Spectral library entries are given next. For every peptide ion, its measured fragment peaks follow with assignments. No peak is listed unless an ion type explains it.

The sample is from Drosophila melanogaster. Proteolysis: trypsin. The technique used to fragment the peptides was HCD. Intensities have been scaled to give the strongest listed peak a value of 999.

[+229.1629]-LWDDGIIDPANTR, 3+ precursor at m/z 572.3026
141.103	55	internal PA-CO
158.093	52	y1-NH3
159.092	46	Imm-W
169.098	88	internal PA
175.119	213	y1
201.124	57	internal ID-CO
216.099	49	internal NT
229.119	53	internal ID
230.171	405	cleaved tag
279.654	157	y5++
315.260	102	a1
343.255	238	b1
390.211	61	y3
461.247	122	y4
529.334	76	b2
541.276	114	y5-NH3
558.301	999	y5
644.362	189	b3
673.329	94	y6
759.390	284	b4
786.414	67	y7
788.418	69	a5
816.411	661	b5
901.498	191	a6
929.497	127	b6
Confidence in the match: high

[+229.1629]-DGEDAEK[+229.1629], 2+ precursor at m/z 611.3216
230.170	999	cleaved tag
345.197	431	b1
376.275	195	y1
402.218	57	b2
503.267	56	a3
505.318	68	y2
531.261	55	b3
576.355	214	y3
646.288	196	b4
717.326	43	b5
877.447	139	y6
Confidence in the match: high

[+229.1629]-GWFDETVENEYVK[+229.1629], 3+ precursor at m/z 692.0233
120.081	556	Imm-F
136.076	999	Imm-Y
159.092	166	Imm-W
173.129	189	internal TV-CO
183.113	90	internal TV-H2O
201.124	207	internal TV
216.098	113	internal EN-CO
226.083	195	internal EN-H2O
229.119	219	internal VE
230.171	903	cleaved tag
244.093	166	internal EN
287.193	82	b1
376.277	900	y1
473.272	196	b2
475.345	646	y2
620.341	172	b3
638.410	254	y3
735.368	503	b4
749.436	110	y4-H2O
836.416	113	a5
864.410	264	b5
947.448	242	b6-H2O
965.458	268	b6
1064.529	82	b7
Confidence in the match: high

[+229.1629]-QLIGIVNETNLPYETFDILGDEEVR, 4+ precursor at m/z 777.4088
102.056	46	Imm-E
120.081	299	Imm-F
136.076	193	Imm-Y
158.093	116	y1-NH3
173.056	76	internal GD
175.119	297	y1
201.124	96	internal DI-CO
213.087	89	internal ET-H2O
214.119	77	internal VN
216.098	110	internal TN
226.082	121	internal NE-H2O
229.118	53	internal DI
230.171	150	cleaved tag
231.098	56	internal ET
233.129	512	internal PY-CO
244.093	109	internal NE
245.077	48	internal DE
257.161	121	y2-NH3
259.093	113	internal EE
261.124	282	internal PY
263.103	50	internal FD
274.187	373	y2
293.113	53	internal YE
302.098	109	internal GDE
330.234	88	a1
358.229	377	b1
364.150	75	internal TFD
390.166	176	internal PYE
403.230	43	y3
431.141	92	internal GDEE
443.319	72	a2
471.313	504	b2
491.214	46	internal PYET
532.273	283	y4
556.402	45	a3
584.397	379	b3
641.419	999	b4
647.300	92	y5
704.321	510	y6
726.508	151	a5
753.310	80	internal PYETFD
754.503	650	b5
817.406	294	y7
853.572	237	b6
930.490	132	y8
967.615	56	b7
1045.517	64	y9
1096.656	51	b8
1311.744	45	b10
Confidence in the match: high